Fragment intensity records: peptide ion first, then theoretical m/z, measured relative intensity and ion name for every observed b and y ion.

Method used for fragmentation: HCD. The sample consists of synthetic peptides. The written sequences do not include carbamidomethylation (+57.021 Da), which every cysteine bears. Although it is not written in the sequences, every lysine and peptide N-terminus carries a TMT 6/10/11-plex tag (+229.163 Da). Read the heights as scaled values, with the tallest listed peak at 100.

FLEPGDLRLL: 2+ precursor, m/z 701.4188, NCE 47
  mz 1025.599 intens 3 "y9"
  mz 1001.551 intens 1 "b7"
  mz 912.515 intens 2 "y8"
  mz 888.466 intens 23 "b6"
  mz 783.472 intens 21 "y7"
  mz 773.440 intens 4 "b5"
  mz 716.418 intens 2 "b4"
  mz 686.420 intens 1 "y6"
  mz 629.398 intens 2 "y5"
  mz 619.365 intens 55 "b3"
  mz 579.329 intens 2 "b8²⁺"
  mz 514.371 intens 100 "y4"
  mz 490.323 intens 43 "b2"
  mz 401.287 intens 46 "y3"
  mz 377.239 intens 80 "b1"
  mz 245.186 intens 12 "y2"
  mz 132.102 intens 2 "y1"

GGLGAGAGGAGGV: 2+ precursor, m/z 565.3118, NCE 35
  mz 1012.537 intens 7 "b12"
  mz 955.516 intens 12 "b11"
  mz 898.494 intens 25 "b10"
  mz 827.457 intens 65 "b9"
  mz 770.436 intens 34 "b8"
  mz 713.414 intens 41 "b7"
  mz 642.377 intens 100 "b6"
  mz 585.356 intens 36 "b5"
  mz 514.319 intens 19 "b4"
  mz 457.297 intens 11 "b3"
  mz 344.213 intens 5 "b2"
  mz 303.166 intens 7 "y4"
  mz 232.129 intens 21 "y3"
  mz 175.108 intens 24 "y2"
  mz 118.086 intens 33 "y1"

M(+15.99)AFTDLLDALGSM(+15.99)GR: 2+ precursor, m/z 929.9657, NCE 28
  mz 1482.726 intens 13 "y14"
  mz 1411.689 intens 8 "y13"
  mz 1336.702 intens 11 "b10"
  mz 1264.620 intens 13 "y12"
  mz 1223.618 intens 8 "b9"
  mz 1163.573 intens 10 "y11"
  mz 1152.581 intens 61 "b8"
  mz 1048.546 intens 44 "y10"
  mz 1037.554 intens 10 "b7"
  mz 924.470 intens 10 "b6"
  mz 822.377 intens 13 "y8"
  mz 811.386 intens 51 "b5"
  mz 707.350 intens 100 "y7"
  mz 696.359 intens 7 "b4"
  mz 636.313 intens 11 "y6"
  mz 595.311 intens 7 "b3"
  mz 523.229 intens 13 "y5"
  mz 448.243 intens 15 "b2"
  mz 377.206 intens 25 "b1"
  mz 175.119 intens 5 "y1"

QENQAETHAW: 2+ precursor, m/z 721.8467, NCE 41
  mz 1030.500 intens 51 "b7"
  mz 929.453 intens 100 "b6"
  mz 800.410 intens 60 "b5"
  mz 729.373 intens 76 "b4"
  mz 619.802 intens 1 "b9²⁺"
  mz 601.314 intens 38 "b3"
  mz 584.283 intens 6 "b8²⁺"
  mz 514.241 intens 2 "y4"
  mz 487.271 intens 30 "b2"
  mz 413.193 intens 8 "y3"
  mz 358.229 intens 24 "b1"
  mz 276.134 intens 5 "y2"
  mz 205.097 intens 8 "y1"